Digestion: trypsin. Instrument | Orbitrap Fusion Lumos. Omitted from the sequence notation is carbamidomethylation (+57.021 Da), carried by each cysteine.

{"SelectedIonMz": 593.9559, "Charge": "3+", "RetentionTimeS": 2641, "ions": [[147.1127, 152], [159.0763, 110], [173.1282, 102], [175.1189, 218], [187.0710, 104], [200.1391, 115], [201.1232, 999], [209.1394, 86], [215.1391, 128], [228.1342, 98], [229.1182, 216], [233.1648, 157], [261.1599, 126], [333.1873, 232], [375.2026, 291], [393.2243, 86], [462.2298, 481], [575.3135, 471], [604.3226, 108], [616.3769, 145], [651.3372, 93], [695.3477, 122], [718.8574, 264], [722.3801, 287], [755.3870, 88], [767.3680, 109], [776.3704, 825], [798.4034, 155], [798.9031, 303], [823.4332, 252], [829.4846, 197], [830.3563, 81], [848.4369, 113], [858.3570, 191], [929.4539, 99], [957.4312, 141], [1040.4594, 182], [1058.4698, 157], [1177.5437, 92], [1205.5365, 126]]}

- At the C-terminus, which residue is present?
  That is arginine (R).

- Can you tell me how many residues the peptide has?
  15 residues in total.

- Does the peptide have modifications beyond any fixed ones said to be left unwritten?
  No, none.

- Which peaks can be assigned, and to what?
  [(175.1189, "y1"), (333.1873, "y3"), (462.2298, "y4"), (575.3135, "y5"), (722.3801, "y6"), (823.4332, "y7"), (604.3226, "y10++"), (718.8574, "y12++"), (776.3704, "y13++"), (229.1182, "b2"), (858.3570, "b7"), (957.4312, "b8"), (1058.4698, "b9"), (1205.5365, "b10"), (767.3680, "y13-H2O++"), (1040.4594, "b9-H2O"), (201.1232, "a2"), (830.3563, "a7"), (1177.5437, "a10"), (159.0763, "int AS"), (233.1648, "int FL-CO"), (261.1599, "int FL")]

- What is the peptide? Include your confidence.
  * DLDNDREVTFLEASR: very strong, 99%

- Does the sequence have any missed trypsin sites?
  1, on the C-terminal side of R6.

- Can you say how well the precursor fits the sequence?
  Taking 593.9551 as the calculated m/z, the error equals +1.3 ppm.

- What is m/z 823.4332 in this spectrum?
  m/z 823.4332 is labelled y7, which refers to the last 7 residues (TFLEASR), charge 1+.

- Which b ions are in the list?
  b2, b7, b8, b9 and b10.